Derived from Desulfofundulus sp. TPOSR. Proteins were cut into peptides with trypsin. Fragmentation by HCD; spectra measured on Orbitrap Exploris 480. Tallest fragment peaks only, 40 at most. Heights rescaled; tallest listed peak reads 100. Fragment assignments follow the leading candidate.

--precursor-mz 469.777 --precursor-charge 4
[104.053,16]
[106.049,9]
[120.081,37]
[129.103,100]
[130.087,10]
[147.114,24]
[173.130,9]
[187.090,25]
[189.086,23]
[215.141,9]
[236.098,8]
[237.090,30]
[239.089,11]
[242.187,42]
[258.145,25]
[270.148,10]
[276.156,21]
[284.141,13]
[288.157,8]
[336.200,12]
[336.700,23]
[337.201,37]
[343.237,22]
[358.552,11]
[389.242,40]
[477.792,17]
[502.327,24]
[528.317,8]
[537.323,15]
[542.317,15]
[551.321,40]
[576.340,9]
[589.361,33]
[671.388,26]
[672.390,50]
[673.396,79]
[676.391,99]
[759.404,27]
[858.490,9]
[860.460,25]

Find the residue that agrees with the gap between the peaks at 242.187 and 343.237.
The peaks are 101.050 apart, matching threonine (T) with residue mass 101.048.

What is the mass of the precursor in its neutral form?
(m/z − 1.00728) × 4 = 1875.079 Da.

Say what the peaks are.
y1-H2O at 129.103 | y6 at 676.391 | b2 at 242.187 | y3 at 389.242 | b10(2+) at 551.321 | Imm-F at 120.081 | y5 at 589.361 | y2-H2O at 258.145 | y4 at 502.327 | y1 at 147.114 | b3 at 343.237 | y2 at 276.156 | b9(2+) at 477.792 | b10-H2O(2+) at 542.317 | y1-NH3 at 130.087 | int. SSL-H2O at 270.148 | int. SSL at 288.157

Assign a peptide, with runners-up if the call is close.
LKTPSGKIEFVSSLLEK, confident